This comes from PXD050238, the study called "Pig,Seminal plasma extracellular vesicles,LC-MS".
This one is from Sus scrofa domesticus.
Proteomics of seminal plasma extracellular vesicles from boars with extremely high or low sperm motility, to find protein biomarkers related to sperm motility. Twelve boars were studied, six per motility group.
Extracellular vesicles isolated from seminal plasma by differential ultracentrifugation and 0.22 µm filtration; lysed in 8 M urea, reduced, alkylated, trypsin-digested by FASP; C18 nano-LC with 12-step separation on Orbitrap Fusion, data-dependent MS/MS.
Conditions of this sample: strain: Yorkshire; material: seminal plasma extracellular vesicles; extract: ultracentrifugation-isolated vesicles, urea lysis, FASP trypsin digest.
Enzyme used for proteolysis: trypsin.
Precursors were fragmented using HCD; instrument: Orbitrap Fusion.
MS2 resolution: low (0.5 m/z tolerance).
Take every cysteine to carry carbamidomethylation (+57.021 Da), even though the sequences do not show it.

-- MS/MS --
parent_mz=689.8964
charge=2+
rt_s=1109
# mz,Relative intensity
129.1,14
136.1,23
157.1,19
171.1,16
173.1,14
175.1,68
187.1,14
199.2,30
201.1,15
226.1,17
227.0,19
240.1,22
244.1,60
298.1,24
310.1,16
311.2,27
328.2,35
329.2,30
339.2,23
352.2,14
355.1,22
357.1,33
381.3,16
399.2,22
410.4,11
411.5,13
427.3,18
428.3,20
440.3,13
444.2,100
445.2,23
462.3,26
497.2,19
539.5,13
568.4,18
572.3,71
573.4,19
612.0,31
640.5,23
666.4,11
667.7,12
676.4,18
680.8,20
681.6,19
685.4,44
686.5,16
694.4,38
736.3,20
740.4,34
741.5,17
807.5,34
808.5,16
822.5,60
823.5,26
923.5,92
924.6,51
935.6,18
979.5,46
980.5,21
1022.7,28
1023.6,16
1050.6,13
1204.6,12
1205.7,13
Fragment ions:
- y4, 444.2
- y8, 923.5
- y5, 572.3
- y1, 175.1
- b3, 244.1
- y7, 822.5
- y8 M+1, 924.6
- y6, 685.4
- b7, 694.4
- b8, 807.5
- b4, 357.1
- y11^2, 612.0
- y9, 1022.7
- y8^2, 462.3
- y7 M+1, 823.5
- b4-H2O, 339.2
- y4 M+1, 445.2
- y12^2, 640.5
- a5, 428.3
- prec-H2O^2, 680.8
- y5 M+1, 573.4
- b2, 157.1
- b7-H2O, 676.4
- y10^2, 568.4
- b9, 935.6
- b3-H2O, 226.1
- b8 M+1, 808.5
- y9 M+1, 1023.6
- y6 M+1, 686.5
- a2, 129.1
- b12, 1204.6
- a7, 666.4
Plausible peptides:
1. VGSLVTHLKPGDR - 99%
Molecular formula: C60H103N19O18
Monoisotopic mass: 1377.7728 Da
Precursor mass error: +3.9 ppm
Intensity explained: 62%
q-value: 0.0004
Observed mass: 1377.778 Da
Order not shown by the fragments: P10-D12